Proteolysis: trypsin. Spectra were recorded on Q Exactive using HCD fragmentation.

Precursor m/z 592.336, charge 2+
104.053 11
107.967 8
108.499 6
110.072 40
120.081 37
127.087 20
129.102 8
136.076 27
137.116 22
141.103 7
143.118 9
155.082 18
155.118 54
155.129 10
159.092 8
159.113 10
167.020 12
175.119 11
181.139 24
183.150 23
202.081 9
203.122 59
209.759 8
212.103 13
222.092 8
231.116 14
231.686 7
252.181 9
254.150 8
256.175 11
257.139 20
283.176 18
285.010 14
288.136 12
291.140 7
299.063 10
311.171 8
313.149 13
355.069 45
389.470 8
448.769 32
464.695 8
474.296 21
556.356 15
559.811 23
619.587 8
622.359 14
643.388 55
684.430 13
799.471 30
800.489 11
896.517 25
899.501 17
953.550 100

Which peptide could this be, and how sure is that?
VMGPGVSYLVR[+6.0201]
How sure: very strong
Runners-up: none close

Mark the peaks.
104.05	Imm-M
136.08	Imm-Y
181.14	y1
203.12	a2
212.10	int(GPG)
231.12	b2
254.15	int(PGV)
288.14	b3
311.17	int(GPGV)
448.77	y8^2
556.36	y4
643.39	y5
799.47	y7
953.55	y9